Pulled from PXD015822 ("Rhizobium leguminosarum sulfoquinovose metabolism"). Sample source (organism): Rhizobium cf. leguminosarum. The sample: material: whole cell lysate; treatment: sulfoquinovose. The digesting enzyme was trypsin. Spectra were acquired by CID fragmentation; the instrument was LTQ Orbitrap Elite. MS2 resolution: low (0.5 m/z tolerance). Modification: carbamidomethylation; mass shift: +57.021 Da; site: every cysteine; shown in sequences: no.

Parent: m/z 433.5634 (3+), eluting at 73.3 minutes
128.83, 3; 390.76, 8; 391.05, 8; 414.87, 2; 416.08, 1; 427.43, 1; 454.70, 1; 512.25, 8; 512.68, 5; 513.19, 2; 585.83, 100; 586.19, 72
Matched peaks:
m/z 512.25: y_8++
m/z 585.83: y_9++
m/z 128.83: b_2
m/z 391.05: y_3 or b_4
Sequence: GAFDFIEKPFK
Est. probability: 90%
Modifications: none | Molecular formula: C64H91N13O16 | Calculated monoisotopic mass: 1297.6707 Da | Matched intensity: 56% | Bonds covered: 2 of 10